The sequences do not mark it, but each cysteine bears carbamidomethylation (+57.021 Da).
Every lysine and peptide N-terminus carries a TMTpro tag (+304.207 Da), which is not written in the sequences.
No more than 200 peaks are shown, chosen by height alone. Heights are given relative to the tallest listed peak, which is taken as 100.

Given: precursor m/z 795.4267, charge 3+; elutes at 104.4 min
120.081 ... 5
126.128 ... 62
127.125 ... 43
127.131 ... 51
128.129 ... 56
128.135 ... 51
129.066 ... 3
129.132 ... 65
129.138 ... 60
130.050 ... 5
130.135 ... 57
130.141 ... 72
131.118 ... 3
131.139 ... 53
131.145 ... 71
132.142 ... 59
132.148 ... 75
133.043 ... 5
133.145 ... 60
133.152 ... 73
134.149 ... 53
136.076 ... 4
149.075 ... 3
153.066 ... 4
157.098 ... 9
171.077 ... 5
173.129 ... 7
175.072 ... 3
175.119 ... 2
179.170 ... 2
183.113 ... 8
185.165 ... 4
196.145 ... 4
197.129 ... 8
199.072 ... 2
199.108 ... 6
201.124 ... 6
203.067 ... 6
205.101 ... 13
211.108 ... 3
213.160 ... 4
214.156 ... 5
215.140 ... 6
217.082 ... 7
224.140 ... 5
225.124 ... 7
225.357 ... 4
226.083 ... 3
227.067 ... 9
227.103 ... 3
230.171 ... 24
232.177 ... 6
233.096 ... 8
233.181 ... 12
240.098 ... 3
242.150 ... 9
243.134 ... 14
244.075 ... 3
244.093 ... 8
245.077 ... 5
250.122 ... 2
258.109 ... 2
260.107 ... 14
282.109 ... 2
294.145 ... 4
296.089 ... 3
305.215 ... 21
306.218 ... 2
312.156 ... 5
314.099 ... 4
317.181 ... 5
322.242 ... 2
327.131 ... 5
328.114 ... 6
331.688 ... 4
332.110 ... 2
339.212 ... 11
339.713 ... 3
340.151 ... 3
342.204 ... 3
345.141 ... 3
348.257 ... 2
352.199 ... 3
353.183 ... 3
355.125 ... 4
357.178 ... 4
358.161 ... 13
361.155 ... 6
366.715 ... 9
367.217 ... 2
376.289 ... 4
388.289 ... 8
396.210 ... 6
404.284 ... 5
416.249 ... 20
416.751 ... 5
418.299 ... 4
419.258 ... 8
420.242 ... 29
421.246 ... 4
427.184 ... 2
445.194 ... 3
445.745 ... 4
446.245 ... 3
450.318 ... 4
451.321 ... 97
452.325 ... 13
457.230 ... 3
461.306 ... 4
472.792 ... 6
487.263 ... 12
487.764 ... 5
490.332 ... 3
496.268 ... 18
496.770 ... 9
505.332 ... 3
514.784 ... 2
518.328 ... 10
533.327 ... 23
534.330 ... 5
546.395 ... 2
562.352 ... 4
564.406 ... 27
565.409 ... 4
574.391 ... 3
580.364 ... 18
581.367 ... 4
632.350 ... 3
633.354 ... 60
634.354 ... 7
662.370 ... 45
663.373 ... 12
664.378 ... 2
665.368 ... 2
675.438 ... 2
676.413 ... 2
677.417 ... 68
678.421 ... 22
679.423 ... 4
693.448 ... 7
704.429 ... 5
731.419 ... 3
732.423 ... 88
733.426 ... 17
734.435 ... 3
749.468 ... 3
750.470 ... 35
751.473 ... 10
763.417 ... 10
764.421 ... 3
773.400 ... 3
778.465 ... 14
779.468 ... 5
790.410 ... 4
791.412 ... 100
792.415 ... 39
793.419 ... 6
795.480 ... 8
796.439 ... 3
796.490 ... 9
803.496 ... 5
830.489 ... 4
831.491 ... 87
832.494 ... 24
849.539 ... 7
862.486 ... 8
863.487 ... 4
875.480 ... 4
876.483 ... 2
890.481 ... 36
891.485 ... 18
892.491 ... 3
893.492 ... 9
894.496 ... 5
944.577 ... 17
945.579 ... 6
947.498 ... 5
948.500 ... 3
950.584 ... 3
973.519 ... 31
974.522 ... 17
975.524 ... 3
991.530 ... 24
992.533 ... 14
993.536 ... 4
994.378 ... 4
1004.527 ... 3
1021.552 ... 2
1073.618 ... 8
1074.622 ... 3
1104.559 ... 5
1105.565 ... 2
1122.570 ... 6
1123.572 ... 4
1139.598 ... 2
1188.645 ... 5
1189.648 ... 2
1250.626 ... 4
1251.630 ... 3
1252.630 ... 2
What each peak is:
451.321 → y1+
580.364 → y2+
677.417 → y3+
339.212 → y3++
778.465 → y4+
893.492 → y5+
1021.552 → y6+
420.242 → b1+
533.327 → b2+
662.370 → b3+
791.412 → b4+
890.481 → b5+
991.530 → b6+
1122.570 → b7+
1250.626 → b8+
562.352 → y2-H2O+
875.480 → y5-H2O+
1004.527 → y6-NH3+
773.400 → b4-H2O+
973.519 → b6-H2O+
1104.559 → b7-H2O+
505.332 → a2+
763.417 → a4+
862.486 → a5+
327.131 → internal QDT-H2O
340.151 → internal EEV-H2O
345.141 → internal QDT
357.178 → internal LQD
358.161 → internal EEV
361.155 → internal TMQ
305.215 → cleaved tag
126.128 → reporter ion
127.125 → reporter ion
127.131 → reporter ion
128.129 → reporter ion
128.135 → reporter ion
129.132 → reporter ion
129.138 → reporter ion
130.135 → reporter ion
130.141 → reporter ion
131.139 → reporter ion
131.145 → reporter ion
132.142 → reporter ion
132.148 → reporter ion
133.145 → reporter ion
133.152 → reporter ion
134.149 → reporter ion
306.218 → cleaved tag isotope
339.713 → y3++ isotope
421.246 → b1+ isotope
452.325 → y1+ isotope
534.330 → b2+ isotope
581.367 → y2+ isotope
663.373 → b3+ isotope
664.378 → b3+ 2nd isotope
678.421 → y3+ isotope
679.423 → y3+ 2nd isotope
764.421 → a4+ isotope
779.468 → y4+ isotope
792.415 → b4+ isotope
793.419 → b4+ 2nd isotope
863.487 → a5+ isotope
876.483 → y5-H2O+ isotope
891.485 → b5+ isotope
892.491 → b5+ 2nd isotope
894.496 → y5+ isotope
974.522 → b6-H2O+ isotope
975.524 → b6-H2O+ 2nd isotope
992.533 → b6+ isotope
993.536 → b6+ 2nd isotope
1105.565 → b7-H2O+ isotope
1123.572 → b7+ isotope
1251.630 → b8+ isotope
1252.630 → b8+ 2nd isotope
Sequence: DLEEVTMQLQDTPEK, probability 0.99
Modified residues: only the fixed ones
Calculated monoisotopic mass: 2383.2438 Da
Precursor error: +6.1 ppm
Intensity explained: 64%
Bonds covered: 14 of 14
Precursor neutral mass: 2383.258 Da
Stretches of unproven order: none

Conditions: Sampled organism(s): Rattus norvegicus. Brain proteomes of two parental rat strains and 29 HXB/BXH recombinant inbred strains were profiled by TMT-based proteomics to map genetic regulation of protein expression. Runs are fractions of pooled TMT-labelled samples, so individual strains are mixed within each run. Protease used: trypsin. Instrument: Orbitrap Fusion, HCD.